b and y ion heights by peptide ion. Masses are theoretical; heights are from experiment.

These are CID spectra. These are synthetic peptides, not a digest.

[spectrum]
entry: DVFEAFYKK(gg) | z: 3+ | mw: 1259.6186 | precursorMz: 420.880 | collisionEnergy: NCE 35
215.103:11 <b2+>
261.156:1 <y1+>
276.661:3 <y3++>
385.713:2 <y5++>
450.235:3 <y6++>
523.769:100 <y7++>
552.314:2 <y3+>
573.303:2 <y8++>
699.382:1 <y4+>
770.420:4 <y5+>

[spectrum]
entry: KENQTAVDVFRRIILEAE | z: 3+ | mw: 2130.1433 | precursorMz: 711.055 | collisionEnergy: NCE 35
219.098:1 <y2+>
258.145:1 <b2+>
372.188:1 <b3+>
461.224:1 <y4+>
500.246:3 <b4+>
566.785:3 <b10++>
573.835:3 <y9++>
574.308:3 <y5+>
601.294:3 <b5+>
623.369:94 <y10++>
644.836:4 <b11++>
672.331:4 <b6+>
680.883:6 <y11++>
687.392:4 <y6+>
730.417:4 <y12++>
765.936:22 <y13++>
771.400:6 <b7+>
779.428:3 <b13++>
816.459:26 <y14++>
835.970:3 <b14++>
843.493:4 <y7+>
880.489:24 <y15++>
886.427:31 <b8+>
892.513:12 <b15++>
937.510:84 <y16++>
957.034:9 <b16++>
985.495:1 <b9+>
999.595:1 <y8+>
1002.031:100 <y17++>
1245.731:3 <y10+>

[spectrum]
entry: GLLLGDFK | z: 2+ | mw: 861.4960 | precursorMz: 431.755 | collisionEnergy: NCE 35
171.113:22 <b2+>
284.197:49 <b3+>
290.160:1 <y5++>
294.181:11 <y2+>
346.703:40 <y6++>
397.281:62 <b4+>
403.245:5 <y7++>
409.208:6 <y3+>
454.302:3 <b5+>
466.230:100 <y4+>
569.329:8 <b6+>
579.314:75 <y5+>
692.398:92 <y6+>
716.398:2 <b7+>

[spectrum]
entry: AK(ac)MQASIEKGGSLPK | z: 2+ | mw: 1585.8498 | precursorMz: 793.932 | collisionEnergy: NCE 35
242.150:21 <b2+>
244.166:48 <y2+>
343.713:2 <y7++>
357.250:14 <y3+>
373.190:24 <b3+>
386.705:4 <b7++>
408.235:2 <y8++>
444.282:14 <y4+>
451.226:2 <b8++>
464.777:3 <y9++>
501.303:23 <y5+>
508.293:3 <y10++>
515.273:5 <b9++>
543.784:11 <b10++>
558.325:44 <y6+>
572.286:33 <b5+>
607.841:20 <y12++>
615.811:12 <b12++>
659.318:16 <b6+>
672.353:14 <b13++>
673.361:100 <y13++>
686.420:47 <y7+>
758.414:36 <y14++>
772.402:32 <b7+>
815.462:49 <y8+>
901.445:10 <b8+>
928.546:21 <y9+>
1015.578:65 <y10+>
1029.540:4 <b9+>
1086.615:57 <y11+>
1143.583:10 <b11+>
1214.674:30 <y12+>
1230.615:8 <b12+>
1343.699:25 <b13+>
1345.714:72 <y13+>

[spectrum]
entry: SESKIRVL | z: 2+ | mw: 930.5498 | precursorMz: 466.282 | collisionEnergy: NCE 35
216.608:12 <b4++>
217.082:13 <b2+>
231.170:4 <y2+>
304.114:3 <b3+>
314.729:3 <y5++>
351.201:13 <b6++>
358.245:100 <y6++>
387.271:31 <y3+>
400.735:29 <b7++>
422.766:5 <y7++>
432.209:2 <b4+>
500.355:41 <y4+>
545.293:5 <b5+>
628.450:11 <y5+>
701.394:3 <b6+>
715.482:32 <y6+>
800.462:2 <b7+>

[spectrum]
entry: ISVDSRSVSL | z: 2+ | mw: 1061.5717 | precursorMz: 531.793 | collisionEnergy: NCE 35
201.123:16 <b2+>
219.134:41 <y2+>
300.192:2 <b3+>
318.202:2 <y3+>
373.196:7 <b7++>
405.234:4 <y4+>
415.219:12 <b4+>
422.730:8 <b8++>
431.735:20 <y8++>
466.246:18 <b9++>
475.251:13 <y9++>
502.251:2 <b5+>
561.336:6 <y5+>
648.367:23 <y6+>
658.352:10 <b6+>
745.384:9 <b7+>
763.394:46 <y7+>
844.452:100 <b8+>
862.463:58 <y8+>
931.484:14 <b9+>
949.495:27 <y9+>

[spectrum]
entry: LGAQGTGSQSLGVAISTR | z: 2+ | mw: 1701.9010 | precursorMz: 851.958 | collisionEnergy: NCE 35
276.167:2 <y2+>
363.199:58 <y3+>
370.208:10 <b4+>
427.230:4 <b5+>
476.283:29 <y4+>
516.296:1 <y10++>
528.278:4 <b6+>
547.320:100 <y5+>
559.812:2 <y11++>
585.299:2 <b7+>
646.388:15 <y6+>
667.357:3 <y14++>
672.331:5 <b8+>
703.410:80 <y7+>
731.386:18 <y15++>
766.905:21 <y16++>
795.416:5 <y17++>
800.390:10 <b9+>
816.494:32 <y8+>
887.422:7 <b10+>
903.526:50 <y9+>
1000.506:17 <b11+>
1031.584:26 <y10+>
1057.527:5 <b12+>
1118.616:26 <y11+>
1156.596:31 <b13+>
1175.638:60 <y12+>
1227.633:13 <b14+>
1276.686:19 <y13+>
1333.707:51 <y14+>
1340.717:42 <b15+>
1427.749:5 <b16+>
1461.766:2 <y15+>
1528.797:4 <b17+>

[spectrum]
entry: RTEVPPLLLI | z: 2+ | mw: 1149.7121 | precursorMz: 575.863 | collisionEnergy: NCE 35
245.186:6 <y2+>
358.270:1 <y3+>
453.774:15 <b8++>
486.267:9 <b4+>
510.316:100 <b9++>
665.460:9 <y6+>
793.457:4 <b7+>
906.541:18 <b8+>
1019.625:2 <b9+>

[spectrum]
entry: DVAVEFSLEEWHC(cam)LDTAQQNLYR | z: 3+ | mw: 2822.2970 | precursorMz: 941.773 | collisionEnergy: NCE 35
286.140:6 <b3+>
338.182:14 <y2+>
385.208:7 <b4+>
411.217:3 <y6++>
451.266:8 <y3+>
497.259:4 <y8++>
514.251:7 <b5+>
554.773:3 <y9++>
565.309:27 <y4+>
611.315:1 <y10++>
661.319:10 <b6+>
691.330:3 <y11++>
693.368:30 <y5+>
748.351:8 <b7+>
759.860:21 <y12++>
801.848:9 <b13++>
821.426:45 <y6+>
852.899:16 <y13++>
858.390:12 <b14++>
861.435:10 <b8+>
892.464:16 <y7+>
915.904:23 <b15++>
917.420:42 <y14++>
966.428:27 <b16++>
981.942:28 <y15++>
990.478:15 <b9+>
993.511:45 <y8+>
1001.946:8 <b17++>
1038.484:19 <y16++>
1065.975:5 <b18++>
1082.000:39 <y17++>
1108.538:21 <y9+>
1119.520:10 <b10+>
1130.005:32 <b19++>
1155.534:66 <y18++>
1187.026:17 <b20++>
1220.055:100 <y19++>
1221.622:26 <y10+>
1243.568:74 <b21++>
1269.589:35 <y20++>
1305.108:19 <y21++>
1305.600:50 <b11+>
1325.100:36 <b22++>
1442.659:4 <b12+>
1715.773:4 <b14+>
1830.800:4 <b15+>
1931.848:1 <b16+>

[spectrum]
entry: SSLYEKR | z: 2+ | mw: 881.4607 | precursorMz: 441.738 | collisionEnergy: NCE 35
175.119:17 <y1+>
288.155:6 <b3+>
298.164:7 <y4++>
303.214:57 <y2+>
354.682:93 <b6++>
398.222:26 <y6++>
432.257:100 <y3+>
451.219:3 <b4+>
580.261:15 <b5+>
595.320:86 <y4+>
708.356:31 <b6+>
795.436:2 <y6+>

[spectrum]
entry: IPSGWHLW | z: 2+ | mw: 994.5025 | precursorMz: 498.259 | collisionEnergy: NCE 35
205.097:11 <y1+>
211.144:7 <b2+>
298.176:1 <b3+>
318.181:5 <y2+>
339.672:4 <b6++>
393.190:4 <y6++>
396.214:11 <b7++>
441.716:100 <y7++>
455.240:3 <y3+>
678.336:8 <b6+>
698.341:2 <y5+>
785.373:15 <y6+>
791.420:12 <b7+>
882.426:11 <y7+>

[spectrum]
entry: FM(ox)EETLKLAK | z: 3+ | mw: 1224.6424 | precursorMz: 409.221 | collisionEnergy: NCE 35
147.113:3 <y1+>
218.150:3 <y2+>
286.710:3 <y5++>
295.111:14 <b2+>
331.234:14 <y3+>
337.234:16 <y6++>
401.755:12 <y7++>
424.154:2 <b3+>
448.215:9 <b7++>
459.329:9 <y4+>
466.277:66 <y8++>
504.757:9 <b8++>
539.794:100 <y9++>
553.196:7 <b4+>
572.413:3 <y5+>
654.244:3 <b5+>
673.461:3 <y6+>
767.328:5 <b6+>